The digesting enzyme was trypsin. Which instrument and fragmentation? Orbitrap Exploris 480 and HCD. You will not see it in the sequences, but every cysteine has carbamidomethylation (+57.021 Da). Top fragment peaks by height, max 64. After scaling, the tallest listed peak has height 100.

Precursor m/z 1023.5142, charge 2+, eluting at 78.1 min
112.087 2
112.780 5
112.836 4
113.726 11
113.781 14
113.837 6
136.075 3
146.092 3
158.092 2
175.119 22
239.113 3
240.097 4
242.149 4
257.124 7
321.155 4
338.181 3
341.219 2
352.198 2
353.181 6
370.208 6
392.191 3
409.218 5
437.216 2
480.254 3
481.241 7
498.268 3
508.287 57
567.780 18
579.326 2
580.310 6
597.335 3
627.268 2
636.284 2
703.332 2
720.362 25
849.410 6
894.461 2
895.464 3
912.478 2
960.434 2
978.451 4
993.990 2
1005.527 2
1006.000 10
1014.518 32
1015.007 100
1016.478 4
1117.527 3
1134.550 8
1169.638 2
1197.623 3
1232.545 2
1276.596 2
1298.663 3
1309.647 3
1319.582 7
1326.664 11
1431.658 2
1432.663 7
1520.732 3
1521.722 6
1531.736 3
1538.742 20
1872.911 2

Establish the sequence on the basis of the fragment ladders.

Charge 2+ and m/z 1023.5142 put the neutral mass of the precursor at 2045.014 Da.

The y series is read from the C-terminus and starts from water plus a proton (19.018):
y1 175.119: +156.101 = R
y2 338.181: +163.062 = Y
y3 409.218: +71.037 = A
y4 508.287: +99.069 = V
y6 720.362: +212.075 = a gap consistent with D + P
y7 849.410: +129.048 = E
y8 978.451: +129.041 = E
y9 1134.550: +156.099 = R
Mass difference, last y ion to MH+: 911.47 = a gap, not read here

Starting from a proton (1.007), the b series reads from the N-terminus:
b2 257.124: +256.117 = a mass that would fit Q + Q
b3 370.208: +113.084 = L/I
b4 498.268: +128.060 = Q
b5 597.335: +99.067 = V
b(n) 912.478: +315.143 = a gap, not read here
b(n) 1197.623: +285.145 = a gap consistent with E + R, or V + W
b(n) 1326.664: +129.041 = E
b(n) 1538.742: +212.078 = a gap consistent with D + P

That gives [256.117]LQV[315.143]REE[212.078]VAYR; these steps do not settle the rest. L is written for L/I.

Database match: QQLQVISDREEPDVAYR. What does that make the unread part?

- QQ: calculated 256.117, observed 256.117
- ISD: calculated 315.143, observed 315.143
- PD: calculated 212.080, observed 212.078
Whole peptide: calculated 2045.018 Da, measured 2045.014.

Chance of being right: 0.99
Assigned peaks: {"175.119": "y1", "338.181": "y2", "409.218": "y3", "508.287": "y4", "720.362": "y6", "849.410": "y7", "978.451": "y8", "1134.550": "y9", "567.780": "y9 2+", "895.464": "y15 2+", "257.124": "b2", "370.208": "b3", "498.268": "b4", "597.335": "b5", "912.478": "b8", "1197.623": "b10", "1326.664": "b11", "1538.742": "b13", "158.092": "y1-NH3", "321.155": "y2-NH3", "392.191": "y3-NH3", "960.434": "y8-H2O", "1117.527": "y9-NH3", "1232.545": "y10-NH3", "1319.582": "y11-NH3", "1432.663": "y12-NH3", "1531.736": "y13-NH3", "239.113": "b2-H2O", "240.097": "b2-NH3", "352.198": "b3-H2O", "353.181": "b3-NH3", "480.254": "b4-H2O", "481.241": "b4-NH3", "579.326": "b5-H2O", "580.310": "b5-NH3", "894.461": "b8-H2O", "1309.647": "b11-NH3", "1520.732": "b13-H2O", "1521.722": "b13-NH3", "1298.663": "a11", "1014.518": "parent-H2O 2+", "1015.007": "parent-NH3 2+", "242.149": "int(QL)", "341.219": "int(LQV)", "112.087": "Imm-R-NH3", "136.075": "Imm-Y"}